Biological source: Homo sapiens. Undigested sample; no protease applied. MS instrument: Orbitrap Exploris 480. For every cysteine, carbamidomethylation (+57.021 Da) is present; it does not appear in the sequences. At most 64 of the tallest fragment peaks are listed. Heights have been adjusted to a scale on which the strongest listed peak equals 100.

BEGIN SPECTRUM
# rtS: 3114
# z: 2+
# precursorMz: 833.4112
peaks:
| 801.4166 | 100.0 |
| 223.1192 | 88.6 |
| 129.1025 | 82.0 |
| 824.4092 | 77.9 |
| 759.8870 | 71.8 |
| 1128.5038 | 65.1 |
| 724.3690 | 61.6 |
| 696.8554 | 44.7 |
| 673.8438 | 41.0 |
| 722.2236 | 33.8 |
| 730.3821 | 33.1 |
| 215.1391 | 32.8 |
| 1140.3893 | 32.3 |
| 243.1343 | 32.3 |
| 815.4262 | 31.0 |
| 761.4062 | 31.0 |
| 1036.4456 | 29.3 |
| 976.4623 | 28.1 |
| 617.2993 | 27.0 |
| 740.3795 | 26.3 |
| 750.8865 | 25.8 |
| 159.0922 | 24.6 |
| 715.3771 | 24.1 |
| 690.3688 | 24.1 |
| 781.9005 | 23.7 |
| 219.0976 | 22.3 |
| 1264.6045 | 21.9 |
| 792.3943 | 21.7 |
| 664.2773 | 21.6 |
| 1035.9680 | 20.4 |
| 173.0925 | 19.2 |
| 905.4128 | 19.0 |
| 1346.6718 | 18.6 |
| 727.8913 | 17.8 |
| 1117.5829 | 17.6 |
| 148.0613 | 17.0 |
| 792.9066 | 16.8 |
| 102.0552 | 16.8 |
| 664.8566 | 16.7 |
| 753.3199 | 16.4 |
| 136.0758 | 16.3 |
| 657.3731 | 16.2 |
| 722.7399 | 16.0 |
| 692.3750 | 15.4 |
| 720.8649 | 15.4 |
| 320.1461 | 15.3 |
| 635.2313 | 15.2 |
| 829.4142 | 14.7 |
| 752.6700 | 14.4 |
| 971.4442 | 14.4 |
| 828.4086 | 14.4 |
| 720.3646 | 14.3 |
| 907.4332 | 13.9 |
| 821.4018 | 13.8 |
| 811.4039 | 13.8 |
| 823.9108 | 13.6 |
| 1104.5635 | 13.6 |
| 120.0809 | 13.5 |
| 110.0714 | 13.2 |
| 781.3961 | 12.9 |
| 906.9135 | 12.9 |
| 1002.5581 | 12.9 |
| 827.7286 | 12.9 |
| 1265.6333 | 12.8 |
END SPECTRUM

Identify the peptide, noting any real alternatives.
WSKM[Oxidation]DQLAKELTAE (99%)

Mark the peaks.
imm E: 102.0552
y1: 148.0613
imm W: 159.0922
y2: 219.0976
y3: 320.1461
b10^2: 617.2993
b5: 664.2773
y12-CH4SO^2: 664.8566
b11^2: 673.8438
y6: 690.3688
y12^2: 696.8554
b12^2: 724.3690
y13^2: 740.3795
b13-H2O^2: 750.8865
b13^2: 759.8870
y7: 761.4062
prec-CH4SO^2: 801.4166
prec-H2O^2: 824.4092
b7: 905.4128
b8: 976.4623
y9: 1002.5581
b9: 1104.5635
y10: 1117.5829
y11: 1264.6045
b11: 1346.6718

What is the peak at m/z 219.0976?
m/z 219.0976 represents y2, namely the last 2 residues (AE), charge 1+.

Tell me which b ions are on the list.
b5, b7, b8, b9, b10, b11, b12 and b13.